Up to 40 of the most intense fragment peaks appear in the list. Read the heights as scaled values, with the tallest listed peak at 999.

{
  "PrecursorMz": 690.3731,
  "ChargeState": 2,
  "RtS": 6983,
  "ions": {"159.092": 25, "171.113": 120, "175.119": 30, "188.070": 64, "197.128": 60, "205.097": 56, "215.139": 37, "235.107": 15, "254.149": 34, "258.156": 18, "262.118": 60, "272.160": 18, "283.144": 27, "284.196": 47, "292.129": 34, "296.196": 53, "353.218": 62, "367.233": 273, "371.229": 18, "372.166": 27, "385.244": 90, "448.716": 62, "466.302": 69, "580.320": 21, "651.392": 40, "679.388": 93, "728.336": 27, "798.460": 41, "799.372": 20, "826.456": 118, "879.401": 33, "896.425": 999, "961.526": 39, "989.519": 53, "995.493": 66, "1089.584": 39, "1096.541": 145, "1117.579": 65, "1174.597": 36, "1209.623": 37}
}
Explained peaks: y1+ (175.119), y5+ (728.336), y6+ (799.372), y7+ (896.425), y7++ (448.716), y8+ (995.493), y9+ (1096.541), y10+ (1209.623), b2+ (171.113), b3+ (284.196), b4+ (385.244), y7-NH3+ (879.401), b4-H2O+ (367.233), b5-H2O+ (466.302), internal VP (197.128), internal IT (215.139), internal AY (235.107), internal FN (262.118)
Match: AVITVPAYFNER - 90%
Modified residues: none
Formula: C64H98N16O18
Theoretical neutral mass: 1378.7245 Da
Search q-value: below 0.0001
Protein: Chaperone protein DnaK (dnaK, O67118)
Residues: 142-153
Protein's organism: Aquifex aeolicus
Precursor neutral mass: 1378.732 Da

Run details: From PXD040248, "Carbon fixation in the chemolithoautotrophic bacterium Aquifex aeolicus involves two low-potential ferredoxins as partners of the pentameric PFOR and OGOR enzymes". The sample material stems from Aquifex aeolicus. Conditions of this sample: strain: VF5; material: cells; medium: SME mineral medium with thiosulfate under H2/CO2; time: late exponential phase; extract: total protein extract (5% SDS), S-Trap digestion. The protein sample was treated with trypsin for digestion. Spectra were acquired by HCD fragmentation; the instrument was Q Exactive.